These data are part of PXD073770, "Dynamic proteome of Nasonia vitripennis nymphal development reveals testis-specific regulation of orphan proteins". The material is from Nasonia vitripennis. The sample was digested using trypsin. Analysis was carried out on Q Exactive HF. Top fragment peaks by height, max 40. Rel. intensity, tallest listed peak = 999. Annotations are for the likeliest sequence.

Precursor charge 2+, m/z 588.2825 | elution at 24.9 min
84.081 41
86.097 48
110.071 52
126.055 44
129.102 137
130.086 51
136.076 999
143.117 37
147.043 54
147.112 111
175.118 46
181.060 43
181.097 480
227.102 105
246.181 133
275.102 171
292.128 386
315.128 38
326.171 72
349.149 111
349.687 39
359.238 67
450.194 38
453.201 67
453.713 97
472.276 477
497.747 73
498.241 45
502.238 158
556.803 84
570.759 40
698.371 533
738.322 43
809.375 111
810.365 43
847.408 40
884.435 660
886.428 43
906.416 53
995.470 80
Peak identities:
  147.112 y1
  246.181 y2
  472.276 y4
  698.371 y6
  349.687 y6 2+
  884.435 y8
  292.128 b2
  349.149 b3
  129.102 y1-H2O
  130.086 y1-NH3
  995.470 y9-NH3
  497.747 y9-H2O 2+
  498.241 y9-NH3 2+
  275.102 b2-NH3
  227.102 internal EP
  315.128 internal QGE
  326.171 internal PEV
  84.081 Imm-K-NH3
  136.076 Imm-Y
Putative IDs:
1. YQGEPEPEVK | confident
Modified residues: none
Error: -0.1 ppm
Bonds covered: 6 of 9
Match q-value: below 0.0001
Observed mass: 1174.550 Da